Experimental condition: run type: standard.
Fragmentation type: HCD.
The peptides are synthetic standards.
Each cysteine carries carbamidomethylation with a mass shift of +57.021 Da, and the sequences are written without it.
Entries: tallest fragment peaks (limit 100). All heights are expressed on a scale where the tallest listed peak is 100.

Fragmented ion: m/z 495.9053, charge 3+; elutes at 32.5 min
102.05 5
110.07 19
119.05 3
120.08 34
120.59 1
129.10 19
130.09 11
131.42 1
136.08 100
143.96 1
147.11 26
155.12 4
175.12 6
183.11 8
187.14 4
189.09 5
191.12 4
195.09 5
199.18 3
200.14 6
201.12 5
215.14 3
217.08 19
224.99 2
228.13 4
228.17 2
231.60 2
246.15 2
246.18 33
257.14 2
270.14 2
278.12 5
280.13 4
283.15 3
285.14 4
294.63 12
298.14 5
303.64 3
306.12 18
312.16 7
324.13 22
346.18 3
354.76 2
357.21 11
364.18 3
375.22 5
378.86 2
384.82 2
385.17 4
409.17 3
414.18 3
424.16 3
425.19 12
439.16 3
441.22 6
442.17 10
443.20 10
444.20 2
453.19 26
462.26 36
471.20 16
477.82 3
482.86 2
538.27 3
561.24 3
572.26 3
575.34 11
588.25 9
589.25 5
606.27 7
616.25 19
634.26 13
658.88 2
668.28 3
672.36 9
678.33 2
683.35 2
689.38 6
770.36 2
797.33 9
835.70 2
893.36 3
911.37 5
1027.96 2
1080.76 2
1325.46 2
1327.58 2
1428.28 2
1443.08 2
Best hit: EGHFYYNISEVK
Chance of being right: 99%
Modifications: none
Elemental formula: C69H96N16O21
Calculated mass: 1484.6936 Da
Share of listed intensity explained: 74%
Bond coverage: 9 of 11
Annotation:
136.08 → Y immonium
462.26 → y4
120.08 → F immonium
246.18 → y2
453.19 → b4-H2O
147.11 → y1
324.13 → b3
616.25 → b5-H2O
217.08 → int(SE)
110.07 → H immonium
129.10 → y1-H2O
306.12 → b3-H2O
471.20 → b4
634.26 → b5
130.09 → y1-NH3
575.34 → y5
357.21 → y3-H2O
443.20 → a4
672.36 → y6-NH3
797.33 → b6
183.11 → int(IS-H2O)
606.27 → a5
689.38 → y6
200.14 → int(NI-CO)
911.37 → b7
201.12 → int(IS)
189.09 → int(SE-CO)
375.22 → y3
102.05 → a1
195.09 → int(GH)
285.14 → int(HF)
228.13 → int(NI)
893.36 → b7-H2O
228.17 → y2-H2O
257.14 → int(HF-CO)